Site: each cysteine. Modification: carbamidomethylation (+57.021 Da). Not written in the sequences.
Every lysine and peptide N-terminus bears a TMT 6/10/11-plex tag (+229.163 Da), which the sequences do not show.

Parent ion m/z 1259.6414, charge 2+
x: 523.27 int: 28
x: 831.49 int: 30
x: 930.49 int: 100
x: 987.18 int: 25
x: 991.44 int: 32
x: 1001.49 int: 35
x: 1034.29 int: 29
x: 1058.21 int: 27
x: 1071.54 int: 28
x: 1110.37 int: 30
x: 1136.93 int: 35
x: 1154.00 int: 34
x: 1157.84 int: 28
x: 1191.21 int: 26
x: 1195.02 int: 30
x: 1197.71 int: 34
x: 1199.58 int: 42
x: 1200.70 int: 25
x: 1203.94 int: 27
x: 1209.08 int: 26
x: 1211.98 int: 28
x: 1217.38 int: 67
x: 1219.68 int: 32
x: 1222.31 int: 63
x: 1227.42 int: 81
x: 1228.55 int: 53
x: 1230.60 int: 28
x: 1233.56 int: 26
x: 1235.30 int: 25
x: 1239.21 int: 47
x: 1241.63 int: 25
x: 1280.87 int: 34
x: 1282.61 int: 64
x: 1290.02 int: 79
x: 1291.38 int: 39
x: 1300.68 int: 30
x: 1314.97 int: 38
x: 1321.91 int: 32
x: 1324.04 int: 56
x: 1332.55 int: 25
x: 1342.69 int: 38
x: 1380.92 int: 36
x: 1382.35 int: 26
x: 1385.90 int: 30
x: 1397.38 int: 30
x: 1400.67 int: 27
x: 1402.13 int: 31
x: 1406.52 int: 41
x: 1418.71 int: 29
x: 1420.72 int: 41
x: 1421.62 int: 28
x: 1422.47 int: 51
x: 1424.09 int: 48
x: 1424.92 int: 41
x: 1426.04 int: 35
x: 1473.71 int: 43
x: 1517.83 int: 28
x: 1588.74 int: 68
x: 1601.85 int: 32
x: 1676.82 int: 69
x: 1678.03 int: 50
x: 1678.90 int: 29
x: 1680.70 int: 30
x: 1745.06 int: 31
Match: SLSQEGVAVEIMDYEDFK
Probability correct: 0.99
Calculated monoisotopic mass: 2517.2715 Da | Precursor error: -1.3 ppm | Share of listed intensity explained: 17% | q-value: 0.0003 | Protein: DNA dC->dU-editing enzyme APOBEC-3C (APOBEC3C, Q9NRW3) | Position in protein: 137-154 | Protein's organism: Homo sapiens | Measured neutral mass: 2517.268 Da
Explained peaks:
- 523.27: y2
- 831.49: b6
- 930.49: y5 or b7
- 1001.49: b8
- 1342.69: b11
- 1400.67: y9-H2O
- 1418.71: y9
- 1473.71: b12
- 1517.83: y10
- 1588.74: y11

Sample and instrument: The sample was obtained from Homo sapiens. Reduction with DTT, chloroacetamide alkylation, trypsin digestion, C18 desalting, TMT10plex labeling, pooled, high-pH reversed-phase fractionation into 8 fractions; nano-LC C18 50 cm, Orbitrap Fusion, multinotch SPS-MS3 quantitation. Proteins were proteolysed with trypsin. How were the spectra acquired? On Orbitrap Fusion, using CID. Fragment m/z values are accurate only to about 0.5.